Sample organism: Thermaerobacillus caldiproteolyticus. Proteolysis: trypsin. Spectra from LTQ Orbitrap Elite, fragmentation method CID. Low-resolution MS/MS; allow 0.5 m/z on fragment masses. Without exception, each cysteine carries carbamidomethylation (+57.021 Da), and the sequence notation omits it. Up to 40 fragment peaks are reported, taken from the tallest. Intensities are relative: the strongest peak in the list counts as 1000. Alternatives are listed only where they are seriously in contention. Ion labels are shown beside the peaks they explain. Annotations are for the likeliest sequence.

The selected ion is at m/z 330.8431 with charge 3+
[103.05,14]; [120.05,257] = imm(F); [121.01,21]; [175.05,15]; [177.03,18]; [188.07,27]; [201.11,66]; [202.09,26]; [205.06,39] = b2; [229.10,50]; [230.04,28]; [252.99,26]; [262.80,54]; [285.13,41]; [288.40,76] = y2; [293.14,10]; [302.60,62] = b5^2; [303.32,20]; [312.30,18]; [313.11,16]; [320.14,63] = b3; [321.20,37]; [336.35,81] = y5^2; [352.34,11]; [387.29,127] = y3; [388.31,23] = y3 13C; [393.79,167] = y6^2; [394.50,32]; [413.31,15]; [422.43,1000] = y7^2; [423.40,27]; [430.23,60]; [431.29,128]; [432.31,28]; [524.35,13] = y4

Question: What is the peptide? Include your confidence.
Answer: FGDFHVIR - high

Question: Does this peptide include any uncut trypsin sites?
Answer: It has none.